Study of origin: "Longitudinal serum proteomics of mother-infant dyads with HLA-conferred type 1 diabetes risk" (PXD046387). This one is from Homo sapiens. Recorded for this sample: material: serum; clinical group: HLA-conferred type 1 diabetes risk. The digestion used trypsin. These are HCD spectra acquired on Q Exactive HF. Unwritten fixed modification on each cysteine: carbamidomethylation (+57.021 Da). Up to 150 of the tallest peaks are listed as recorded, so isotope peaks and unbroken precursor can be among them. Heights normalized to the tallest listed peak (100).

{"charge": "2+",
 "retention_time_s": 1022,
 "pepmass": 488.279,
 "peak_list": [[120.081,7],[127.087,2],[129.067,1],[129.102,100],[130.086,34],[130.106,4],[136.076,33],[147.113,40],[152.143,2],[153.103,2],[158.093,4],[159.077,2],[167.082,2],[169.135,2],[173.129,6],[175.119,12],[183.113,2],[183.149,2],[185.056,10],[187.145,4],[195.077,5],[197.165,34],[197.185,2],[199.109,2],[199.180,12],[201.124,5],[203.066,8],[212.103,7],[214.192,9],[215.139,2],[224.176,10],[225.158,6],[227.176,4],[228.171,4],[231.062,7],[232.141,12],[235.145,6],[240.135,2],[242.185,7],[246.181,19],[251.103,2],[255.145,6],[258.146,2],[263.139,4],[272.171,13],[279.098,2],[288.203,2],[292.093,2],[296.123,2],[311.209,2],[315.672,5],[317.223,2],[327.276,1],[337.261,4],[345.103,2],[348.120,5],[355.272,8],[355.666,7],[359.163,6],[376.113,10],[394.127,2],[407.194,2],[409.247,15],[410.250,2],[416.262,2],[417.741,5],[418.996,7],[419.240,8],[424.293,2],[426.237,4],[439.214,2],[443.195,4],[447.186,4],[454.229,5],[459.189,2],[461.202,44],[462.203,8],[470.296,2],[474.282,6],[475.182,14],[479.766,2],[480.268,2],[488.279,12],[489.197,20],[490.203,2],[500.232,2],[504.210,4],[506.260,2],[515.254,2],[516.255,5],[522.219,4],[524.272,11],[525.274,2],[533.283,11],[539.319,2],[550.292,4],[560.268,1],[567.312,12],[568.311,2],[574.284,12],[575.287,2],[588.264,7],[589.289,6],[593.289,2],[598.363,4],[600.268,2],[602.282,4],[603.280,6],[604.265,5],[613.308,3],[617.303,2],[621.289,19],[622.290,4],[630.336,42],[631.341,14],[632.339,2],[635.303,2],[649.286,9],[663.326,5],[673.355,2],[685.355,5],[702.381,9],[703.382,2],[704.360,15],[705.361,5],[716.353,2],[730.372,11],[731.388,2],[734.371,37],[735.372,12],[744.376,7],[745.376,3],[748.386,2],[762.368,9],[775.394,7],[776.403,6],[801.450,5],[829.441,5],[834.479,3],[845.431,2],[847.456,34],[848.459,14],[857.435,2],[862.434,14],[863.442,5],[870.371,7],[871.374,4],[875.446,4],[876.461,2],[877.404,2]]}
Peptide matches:
1) KLIN[-17.0265]DYVK	0.90
Mods: ammonia loss on N4 | Theoretical neutral mass: 974.5437 Da | Share of listed intensity explained: 49% | From protein: Alpha-1-antichymotrypsin (SERPINA3, P01011) | Observed mass: 974.543 Da | Order not fixed by the main ion series: none
Assignments: y1-H2O 129.102 | y1-NH3 130.086 | y1-H2O 13C 130.106 | imm Y 136.076 | y1 147.113 | a2 214.192 | b2-H2O 224.176 | b2-NH3 225.158 | y2-H2O 228.171 | b2 242.185 | y2 246.181 | a3 327.276 | b3-H2O 337.261 | b3 355.272 | int(N[-17.0265]DY) 376.113 | y3 409.247 | y3 13C 410.250 | int(N[-17.0265]DYV) 475.182 | precursor-NH3^2 479.766 | precursor-NH3^2 13C 480.268 | precursor^2 488.279 | int(IN[-17.0265]DY) 489.197 | int(IN[-17.0265]DY) 13C 490.203 | y4-H2O 506.260 | y4 524.272 | y4 13C 525.274 | a5 539.319 | b5-NH3 550.292 | b5 567.312 | b5 13C 568.311 | y5-H2O 603.280 | y5-NH3 604.265 | y5 621.289 | y5 13C 622.290 | a6 702.381 | a6 13C 703.382 | y6-H2O 716.353 | b6 730.372 | y6 734.371 | y6 13C 735.372 | a7 801.450 | b7 829.441 | y7 847.456 | y7 13C 848.459